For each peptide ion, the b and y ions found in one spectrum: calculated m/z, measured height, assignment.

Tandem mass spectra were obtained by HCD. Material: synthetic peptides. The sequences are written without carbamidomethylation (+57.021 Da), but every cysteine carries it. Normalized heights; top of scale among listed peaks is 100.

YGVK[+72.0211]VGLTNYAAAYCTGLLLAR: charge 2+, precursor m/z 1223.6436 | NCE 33
[175.119,91] [y1]
[221.092,43] [b2]
[246.156,24] [y2]
[320.160,61] [b3]
[359.240,31] [y3]
[520.277,100] [b4]
[619.345,41] [b5]
[642.430,30] [y6]

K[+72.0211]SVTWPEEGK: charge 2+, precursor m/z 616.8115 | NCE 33
[147.113,100] [y1]
[204.134,17] [y2]
[288.155,22] [b2]
[333.177,19] [y3]
[386.205,11] [b6²⁺]
[387.224,8] [b3]
[488.271,11] [b4]
[559.272,90] [y5]
[846.399,21] [y7]
[945.468,25] [y8]
[1032.500,19] [y9]

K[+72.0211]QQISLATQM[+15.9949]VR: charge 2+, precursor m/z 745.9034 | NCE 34
[175.119,27] [y1]
[274.187,4] [y2]
[329.182,98] [b2]
[421.223,6] [y3]
[457.241,72] [b3]
[549.281,8] [y4]
[570.325,8] [b4]
[650.329,23] [y5]
[657.357,31] [b5]
[721.366,36] [y6]
[770.441,21] [b6]
[834.450,19] [y7]
[921.482,100] [y8]
[1034.566,40] [y9]
[1162.625,53] [y10]
[1290.683,5] [y11]

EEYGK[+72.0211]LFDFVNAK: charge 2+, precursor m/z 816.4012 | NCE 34
[147.113,58] [y1]
[218.150,26] [y2]
[259.092,65] [b2]
[332.193,69] [y3]
[431.261,40] [y4]
[578.330,50] [y5]
[693.357,30] [y6]
[840.425,79] [y7]
[953.509,100] [y8]
[1153.625,15] [y9]
[1210.647,41] [y10]
[1373.710,15] [y11]

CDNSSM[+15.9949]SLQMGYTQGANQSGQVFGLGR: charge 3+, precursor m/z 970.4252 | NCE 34
[175.119,81] [y1]
[232.140,41] [y2]
[402.246,100] [y4]
[549.314,58] [y5]
[648.383,30] [y6]
[833.463,34] [y8]
[920.495,80] [y9]
[1048.553,28] [y10]
[1162.596,52] [y11]
[1233.633,11] [y12]
[1290.655,55] [y13]
[1418.714,20] [y14]
[1519.761,18] [y15]

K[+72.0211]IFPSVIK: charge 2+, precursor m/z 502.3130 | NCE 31
[147.113,45] [y1]
[260.197,22] [y2]
[314.207,46] [b2]
[323.184,1] [b5²⁺]
[345.713,1] [y6²⁺]
[359.265,3] [y3]
[446.297,6] [y4]
[461.276,16] [b3]
[543.350,50] [y5]
[558.329,2] [b4]
[690.419,100] [y6]
[744.429,5] [b6]
[803.503,19] [y7]

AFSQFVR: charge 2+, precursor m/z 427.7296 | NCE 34
[175.119,53] [y1]
[219.113,12] [b2]
[274.187,7] [y2]
[306.145,2] [b3]
[421.256,24] [y3]
[549.314,16] [y4]
[636.346,100] [y5]
[783.415,6] [y6]

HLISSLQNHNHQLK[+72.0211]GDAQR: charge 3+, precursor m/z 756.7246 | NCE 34
[175.119,30] [y1]
[251.150,100] [b2]
[303.178,5] [y2]
[364.234,13] [b3]
[374.215,38] [y3]
[546.263,21] [y5]
[562.794,2] [y9²⁺]
[641.326,4] [b11²⁺]
[688.345,13] [y11²⁺]
[745.366,14] [y12²⁺]
[746.379,20] [y6]
[809.396,4] [y13²⁺]
[859.463,21] [y7]
[865.938,10] [y14²⁺]
[893.484,4] [b8]
[909.454,15] [y15²⁺]
[947.980,4] [b16²⁺]
[952.970,38] [y16²⁺]
[983.498,5] [b17²⁺]
[987.522,23] [y8]
[1009.512,81] [y17²⁺]
[1030.543,4] [b9]
[1066.054,24] [y18²⁺]
[1124.581,24] [y9]
[1144.586,6] [b10]
[1238.624,17] [y10]
[1375.682,5] [y11]
[1489.725,5] [y12]

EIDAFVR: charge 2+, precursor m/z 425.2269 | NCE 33
[175.119,42] [y1]
[243.134,2] [b2]
[274.187,30] [y2]
[358.161,1] [b3]
[421.256,54] [y3]
[492.293,58] [y4]
[607.320,100] [y5]
[720.404,3] [y6]